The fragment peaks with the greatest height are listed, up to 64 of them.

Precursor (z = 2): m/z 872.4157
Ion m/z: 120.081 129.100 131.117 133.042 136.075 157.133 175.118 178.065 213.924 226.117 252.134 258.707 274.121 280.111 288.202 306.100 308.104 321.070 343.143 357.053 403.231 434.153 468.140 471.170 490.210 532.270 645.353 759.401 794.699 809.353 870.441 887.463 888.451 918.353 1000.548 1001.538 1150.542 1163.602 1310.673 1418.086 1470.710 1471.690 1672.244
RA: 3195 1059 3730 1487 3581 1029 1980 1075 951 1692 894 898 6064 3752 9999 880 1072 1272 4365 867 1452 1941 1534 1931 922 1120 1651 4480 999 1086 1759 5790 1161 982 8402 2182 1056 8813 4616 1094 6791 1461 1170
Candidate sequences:
1. LC[Carbamidomethyl]C[Carbamidomethyl]FYLQNLEDLR, 0.99
Mods: carbamidomethylation on C2 and carbamidomethylation on C3
Formula: C76H118N20O23S2
Monoisotopic mass: 1742.8120 Da
Bond coverage: 11 of 12
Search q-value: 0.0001
Species: Toxoplasma gondii
Neutral mass: 1742.817 Da
Fragment assignments:
* 288.202 = y2
* 1163.602 = y9
* 1000.548 = y8
* 1470.710 = y11
* 274.121 = b2
* 887.463 = y7
* 1310.673 = y10
* 759.401 = y6
* 280.111 = int. C[Carbamidomethyl]F-CO
* 136.075 = immonium Y
* 120.081 = immonium F
* 175.118 = y1
* 434.153 = b3
* 471.170 = int. C[Carbamidomethyl]FY
* 870.441 = y7-NH3
* 645.353 = y5
* 133.042 = immonium C(cam)
* 403.231 = y3
* 321.070 = int. C[Carbamidomethyl]C[Carbamidomethyl]
* 532.270 = y4
* 308.104 = int. C[Carbamidomethyl]F

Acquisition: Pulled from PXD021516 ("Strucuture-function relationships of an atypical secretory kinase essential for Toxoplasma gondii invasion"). The biological material was derived from Toxoplasma gondii GT1. Protease: trypsin. Acquisition was done on Q Exactive Plus.